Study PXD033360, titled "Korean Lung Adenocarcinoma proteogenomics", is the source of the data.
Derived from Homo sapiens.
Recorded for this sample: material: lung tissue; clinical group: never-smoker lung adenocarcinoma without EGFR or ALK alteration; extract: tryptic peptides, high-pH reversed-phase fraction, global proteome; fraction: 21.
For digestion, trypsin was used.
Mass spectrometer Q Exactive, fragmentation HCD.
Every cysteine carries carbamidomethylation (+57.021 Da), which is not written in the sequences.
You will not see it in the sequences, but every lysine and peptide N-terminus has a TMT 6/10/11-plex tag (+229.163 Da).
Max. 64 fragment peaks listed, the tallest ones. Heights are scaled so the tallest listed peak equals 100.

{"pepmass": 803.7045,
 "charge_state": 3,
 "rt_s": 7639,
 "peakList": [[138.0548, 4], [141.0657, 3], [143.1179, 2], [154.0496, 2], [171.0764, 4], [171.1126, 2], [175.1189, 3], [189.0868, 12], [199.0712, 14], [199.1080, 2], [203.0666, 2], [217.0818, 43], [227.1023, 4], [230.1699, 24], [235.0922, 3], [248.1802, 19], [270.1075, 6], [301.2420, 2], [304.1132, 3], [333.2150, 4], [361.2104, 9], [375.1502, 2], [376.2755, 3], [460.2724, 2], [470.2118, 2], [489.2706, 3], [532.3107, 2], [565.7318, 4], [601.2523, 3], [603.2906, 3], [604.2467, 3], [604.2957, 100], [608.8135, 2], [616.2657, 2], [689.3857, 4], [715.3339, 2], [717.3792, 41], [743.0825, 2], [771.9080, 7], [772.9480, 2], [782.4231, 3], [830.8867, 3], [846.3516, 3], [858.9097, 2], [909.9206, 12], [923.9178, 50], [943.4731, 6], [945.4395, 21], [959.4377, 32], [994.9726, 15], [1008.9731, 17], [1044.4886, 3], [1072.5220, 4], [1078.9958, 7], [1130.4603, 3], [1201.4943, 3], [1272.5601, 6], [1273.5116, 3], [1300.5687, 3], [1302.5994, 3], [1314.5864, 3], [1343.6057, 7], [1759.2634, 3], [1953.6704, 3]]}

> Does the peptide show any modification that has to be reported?
Negative.

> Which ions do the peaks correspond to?
y(2) (235.0922) | b(1) (361.2104) | b(2) (489.2706) | b(3) (604.2957) | b(4) (717.3792) | b(6) (943.4731) | b(7) (1072.5220) | b(9) (1302.5994) | b(12)^2+ (830.8867) | b(14)^2+ (923.9178) | b(15)^2+ (959.4377) | b(16)^2+ (1008.9731) | b(17)^2+ (1044.4886) | y(2)-H2O (217.0818) | y(3)-H2O (304.1132) | y(4)-H2O (375.1502) | y(9)-H2O (846.3516) | b(18)-H2O^2+ (1078.9958) | a(1) (333.2150) | a(4) (689.3857) | int AV-CO (143.1179) | int AV (171.1126) | int PE-CO (199.1080) | int PE (227.1023) | tag ion (230.1699)

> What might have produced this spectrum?
MQDIPEETESRDGEAVASES
Probability correct: 99%
Competing matches: nothing close